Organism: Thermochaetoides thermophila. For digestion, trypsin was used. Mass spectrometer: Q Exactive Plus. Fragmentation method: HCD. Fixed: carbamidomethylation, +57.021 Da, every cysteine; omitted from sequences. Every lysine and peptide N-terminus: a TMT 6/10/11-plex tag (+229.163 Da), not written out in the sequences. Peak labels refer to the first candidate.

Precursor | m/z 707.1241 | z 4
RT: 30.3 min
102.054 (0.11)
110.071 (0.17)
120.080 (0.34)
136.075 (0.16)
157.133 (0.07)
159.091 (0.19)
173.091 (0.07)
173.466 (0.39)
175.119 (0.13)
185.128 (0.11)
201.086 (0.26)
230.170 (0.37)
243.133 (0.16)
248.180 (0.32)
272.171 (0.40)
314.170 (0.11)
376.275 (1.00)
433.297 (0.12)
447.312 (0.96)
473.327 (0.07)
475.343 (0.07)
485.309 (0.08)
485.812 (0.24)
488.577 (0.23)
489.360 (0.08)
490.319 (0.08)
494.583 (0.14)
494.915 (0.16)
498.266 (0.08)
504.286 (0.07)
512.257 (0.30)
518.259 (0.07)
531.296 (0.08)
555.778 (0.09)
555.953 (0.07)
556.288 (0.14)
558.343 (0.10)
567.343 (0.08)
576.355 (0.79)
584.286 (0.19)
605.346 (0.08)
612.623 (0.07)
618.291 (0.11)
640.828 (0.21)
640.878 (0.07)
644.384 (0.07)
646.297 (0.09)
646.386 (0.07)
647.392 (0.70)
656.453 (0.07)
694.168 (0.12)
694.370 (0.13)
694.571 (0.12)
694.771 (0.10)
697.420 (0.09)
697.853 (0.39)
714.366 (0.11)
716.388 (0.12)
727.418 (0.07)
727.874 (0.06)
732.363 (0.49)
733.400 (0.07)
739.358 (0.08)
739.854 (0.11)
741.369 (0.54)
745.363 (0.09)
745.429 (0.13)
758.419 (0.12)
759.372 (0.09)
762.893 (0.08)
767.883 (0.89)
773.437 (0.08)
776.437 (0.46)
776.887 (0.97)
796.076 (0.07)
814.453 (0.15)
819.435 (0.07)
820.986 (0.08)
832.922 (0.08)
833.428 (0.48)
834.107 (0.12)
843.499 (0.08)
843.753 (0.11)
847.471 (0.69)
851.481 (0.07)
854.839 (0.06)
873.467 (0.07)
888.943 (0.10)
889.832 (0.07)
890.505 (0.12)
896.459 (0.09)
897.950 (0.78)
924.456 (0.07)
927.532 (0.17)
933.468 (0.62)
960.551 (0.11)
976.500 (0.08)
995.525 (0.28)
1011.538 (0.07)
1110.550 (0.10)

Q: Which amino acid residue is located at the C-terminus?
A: Lysine (K).

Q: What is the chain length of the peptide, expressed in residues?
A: Its length is 22 residues.

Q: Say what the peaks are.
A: 102.054 -> imm(E) | 110.071 -> imm(H) | 136.075 -> imm(Y) | 157.133 -> internal-AL-CO | 173.091 -> internal-EA-CO | 185.128 -> internal-AL | 201.086 -> internal-EA | 230.170 -> tag ion | 243.133 -> internal-LE | 314.170 -> internal-ALE | 376.275 -> y1 | 447.312 -> y2 | 494.583 -> b11^3 | 494.915 -> b11^3+i | 498.266 -> b6^2 | 504.286 -> b2 | 518.259 -> b12^3 | 555.778 -> b7^2 | 555.953 -> b13^3 | 556.288 -> b13^3+i | 558.343 -> y3-H2O | 576.355 -> y3 | 584.286 -> b8^2 | 640.828 -> b9^2 | 647.392 -> y4 | 697.853 -> b10^2 | 732.363 -> b11-H2O^2 | 741.369 -> b11^2 | 758.419 -> y5-H2O | 767.883 -> b12-H2O^2 | 776.437 -> y5 | 776.887 -> b12^2 | 833.428 -> b13^2 | 847.471 -> y6 | 888.943 -> b14-H2O^2 | 896.459 -> b5 | 897.950 -> b14^2 | 924.456 -> b15-H2O^2 | 933.468 -> b15^2 | 960.551 -> y7 | 995.525 -> b6 | 1110.550 -> b7

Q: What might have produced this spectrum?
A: HHQTYVN[+0.9840]GLNSALEAIAEAEAK
P(correct): 99%
Other candidates: none found

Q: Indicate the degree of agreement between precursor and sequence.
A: The calculated m/z is 707.1263, so the error is -3.1 ppm.